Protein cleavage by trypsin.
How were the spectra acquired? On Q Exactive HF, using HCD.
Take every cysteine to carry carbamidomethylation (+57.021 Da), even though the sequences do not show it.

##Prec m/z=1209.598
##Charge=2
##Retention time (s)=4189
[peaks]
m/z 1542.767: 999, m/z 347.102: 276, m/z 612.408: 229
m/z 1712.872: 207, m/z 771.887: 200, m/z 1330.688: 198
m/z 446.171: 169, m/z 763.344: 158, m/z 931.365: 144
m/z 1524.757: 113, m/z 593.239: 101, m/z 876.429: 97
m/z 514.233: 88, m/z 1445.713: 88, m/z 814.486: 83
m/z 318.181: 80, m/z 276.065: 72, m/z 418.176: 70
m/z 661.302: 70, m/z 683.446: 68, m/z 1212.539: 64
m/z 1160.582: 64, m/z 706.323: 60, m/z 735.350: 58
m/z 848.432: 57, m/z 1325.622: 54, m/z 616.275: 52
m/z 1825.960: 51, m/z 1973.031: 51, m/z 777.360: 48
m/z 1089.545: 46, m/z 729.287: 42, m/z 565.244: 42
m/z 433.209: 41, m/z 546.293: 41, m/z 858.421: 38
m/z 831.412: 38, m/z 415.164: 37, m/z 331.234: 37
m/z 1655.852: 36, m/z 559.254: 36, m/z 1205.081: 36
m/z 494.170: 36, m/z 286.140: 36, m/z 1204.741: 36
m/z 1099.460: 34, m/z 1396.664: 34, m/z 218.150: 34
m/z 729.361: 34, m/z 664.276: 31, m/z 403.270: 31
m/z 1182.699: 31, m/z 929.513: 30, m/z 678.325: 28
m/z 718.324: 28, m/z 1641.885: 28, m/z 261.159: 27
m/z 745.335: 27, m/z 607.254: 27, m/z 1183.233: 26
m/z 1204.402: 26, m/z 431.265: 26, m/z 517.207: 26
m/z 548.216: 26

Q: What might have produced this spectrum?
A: CDAVFLGLPN[Deamidated]GLACDMAPALLAK 99%

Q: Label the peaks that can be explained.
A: [(218.150, "y2"), (331.234, "y3"), (612.408, "y6"), (683.446, "y7"), (814.486, "y8"), (929.513, "y9"), (1089.545, "y10"), (1160.582, "y11"), (1330.688, "y13"), (1445.713, "y14"), (1542.767, "y15"), (771.887, "y15²⁺"), (1655.852, "y16"), (1712.872, "y17"), (1825.960, "y18"), (1973.031, "y19"), (276.065, "b2"), (347.102, "b3"), (446.171, "b4"), (593.239, "b5"), (706.323, "b6"), (763.344, "b7"), (876.429, "b8"), (1524.757, "y15-H2O"), (848.432, "y17-NH3²⁺"), (745.335, "b7-H2O"), (858.421, "b8-H2O"), (418.176, "a4"), (565.244, "a5"), (678.325, "a6"), (735.350, "a7"), (261.159, "int(FL)"), (286.140, "int(DAV)"), (318.181, "int(AVF)"), (415.164, "int(DMAP)"), (431.265, "int(AVFL)"), (433.209, "int(DAVF)")]

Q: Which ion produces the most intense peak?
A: The annotation at m/z 1542.767 is y15, which stands for the last 15 residues (PNGLACDMAPALLAK), charge 1+.